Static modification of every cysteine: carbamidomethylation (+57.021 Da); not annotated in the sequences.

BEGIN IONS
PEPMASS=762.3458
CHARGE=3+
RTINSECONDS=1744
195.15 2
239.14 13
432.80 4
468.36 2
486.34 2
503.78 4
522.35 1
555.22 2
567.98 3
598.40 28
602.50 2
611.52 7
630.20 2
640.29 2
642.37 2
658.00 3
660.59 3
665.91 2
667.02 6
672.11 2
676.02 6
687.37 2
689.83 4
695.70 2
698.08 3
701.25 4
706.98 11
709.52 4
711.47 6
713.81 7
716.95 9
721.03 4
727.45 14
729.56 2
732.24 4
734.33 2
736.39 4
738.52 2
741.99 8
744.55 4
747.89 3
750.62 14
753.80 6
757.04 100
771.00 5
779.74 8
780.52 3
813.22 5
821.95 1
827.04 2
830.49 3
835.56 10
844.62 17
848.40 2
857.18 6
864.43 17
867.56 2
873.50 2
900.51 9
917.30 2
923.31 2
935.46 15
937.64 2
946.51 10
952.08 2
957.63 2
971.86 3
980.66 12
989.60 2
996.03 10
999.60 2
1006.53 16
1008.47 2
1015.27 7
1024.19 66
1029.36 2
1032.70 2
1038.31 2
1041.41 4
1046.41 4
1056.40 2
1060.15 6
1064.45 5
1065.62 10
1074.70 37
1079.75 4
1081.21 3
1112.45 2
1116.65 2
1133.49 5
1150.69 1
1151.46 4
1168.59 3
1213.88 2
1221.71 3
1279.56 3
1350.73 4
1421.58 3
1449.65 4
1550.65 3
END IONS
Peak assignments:
598.40	y6
727.45	y7 +E
864.43	y8 +H
432.80	y8++
935.46	y9 +A
1006.53	y10 +A
503.78	y10++
567.98	y11++ +K
1221.71	y12 +S
611.52	y12++
857.18	y17++
900.51	y18++ +S
980.66	y19++ +C
1024.19	y20++ +S
1074.70	y21++ +T
716.95	y21+++
239.14	b2 +HT
1064.45	b10
1151.46	b11 +S
1279.56	b12 +K
1421.58	b14 +AA
711.47	b14++
844.62	b16++ +HE
1065.62	y21-H2O++
1046.41	b10-H2O
1133.49	b11-H2O
835.56	b16-H2O++
ID: HTSCSSTSSESKAAHEPSAAPR (99%)
PTMs: only the fixed ones
Elemental formula: C90H145N31O37S
Calculated monoisotopic mass: 2284.0138 Da
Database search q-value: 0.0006
Protein match: Stromal interaction molecule 2 isoform X1 (STIM2, A0A6J0SM42)
Position in protein: 728-749
Stretches of unproven order: S6-E10, P17-R22

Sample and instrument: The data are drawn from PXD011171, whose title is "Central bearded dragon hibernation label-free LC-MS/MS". Sample origin: Pogona vitticeps. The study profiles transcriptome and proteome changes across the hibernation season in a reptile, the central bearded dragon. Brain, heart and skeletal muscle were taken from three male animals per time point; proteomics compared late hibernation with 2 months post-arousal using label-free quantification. Tissue homogenized in RIPA buffer with protease inhibitors, trypsin digestion, nanoLC C18 60 min gradient, Orbitrap Fusion Lumos positive DDA, HCD with ion-trap MS2, label-free quantification, Mascot search. The proteins underwent trypsin digestion. Note that the instrument was Orbitrap Fusion Lumos. The fragment scans are low resolution (about ±0.5 m/z).